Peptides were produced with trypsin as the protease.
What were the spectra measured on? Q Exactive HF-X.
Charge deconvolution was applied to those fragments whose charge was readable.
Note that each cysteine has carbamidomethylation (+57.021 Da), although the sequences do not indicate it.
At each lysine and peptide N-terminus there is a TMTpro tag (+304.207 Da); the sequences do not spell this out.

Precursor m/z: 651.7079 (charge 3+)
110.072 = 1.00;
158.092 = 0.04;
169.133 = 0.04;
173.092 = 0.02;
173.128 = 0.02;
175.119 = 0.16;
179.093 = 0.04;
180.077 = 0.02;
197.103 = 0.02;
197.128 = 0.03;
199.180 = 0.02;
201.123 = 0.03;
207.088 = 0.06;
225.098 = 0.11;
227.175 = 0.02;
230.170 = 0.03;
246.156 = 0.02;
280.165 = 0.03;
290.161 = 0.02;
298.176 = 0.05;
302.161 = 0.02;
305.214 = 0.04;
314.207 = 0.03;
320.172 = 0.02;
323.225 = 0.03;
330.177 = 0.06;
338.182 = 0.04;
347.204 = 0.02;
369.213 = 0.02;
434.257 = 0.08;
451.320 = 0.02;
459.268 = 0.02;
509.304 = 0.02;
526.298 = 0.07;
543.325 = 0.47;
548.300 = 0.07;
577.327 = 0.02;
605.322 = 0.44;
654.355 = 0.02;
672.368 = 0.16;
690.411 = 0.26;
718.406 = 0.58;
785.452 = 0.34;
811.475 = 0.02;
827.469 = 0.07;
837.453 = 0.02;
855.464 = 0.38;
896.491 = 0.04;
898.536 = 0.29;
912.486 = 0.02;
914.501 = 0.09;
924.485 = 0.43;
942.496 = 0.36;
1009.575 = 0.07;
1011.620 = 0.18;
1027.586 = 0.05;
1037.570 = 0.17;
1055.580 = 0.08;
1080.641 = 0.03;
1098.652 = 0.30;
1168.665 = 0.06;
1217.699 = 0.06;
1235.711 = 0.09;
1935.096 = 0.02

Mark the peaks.
175.119: y1, 246.156: y2, 347.204: y3, 543.325: y5, 672.368: y6, 785.452: y7, 898.536: y8, 1011.620: y9, 1098.652: y10, 1235.711: y11, 434.257: b1, 548.300: b2, 605.322: b3, 718.406: b4, 855.464: b5, 942.496: b6, 1055.580: b7, 1168.665: b8, 158.092: y1-NH3, 330.177: y3-NH3, 526.298: y5-NH3, 654.355: y6-H2O, 1080.641: y10-H2O, 1217.699: y11-H2O, 837.453: b5-H2O, 924.485: b6-H2O, 1037.570: b7-H2O, 577.327: a3, 690.411: a4, 827.469: a5, 914.501: a6, 1027.586: a7, 169.133: PV-CO internal, 173.092: TA internal, 173.128: SL-CO internal, 197.103: HS-CO internal, 197.128: PV internal, 199.180: LI-CO internal, 201.123: SL internal, 207.088: HS-H2O internal, 225.098: HS internal, 227.175: LI internal, 280.165: PVT-H2O internal, 298.176: PVT internal, 314.207: SLI internal, 320.172: IHS-H2O internal, 338.182: IHS internal, 369.213: PVTA internal, 110.072: imm H, 305.214: cleaved tag

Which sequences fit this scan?
ENGIHSLIIEPVTAR
Assignment confidence: 99%
Alternative assignments: n/a

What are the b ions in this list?
b1, b2, b3, b4, b5, b6, b7 and b8.

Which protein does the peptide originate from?
Palladin (PALLD, A0A9F2WBI8), residues 498 to 512.

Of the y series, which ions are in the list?
y1, y2, y3, y5, y6, y7, y8, y9, y10 and y11.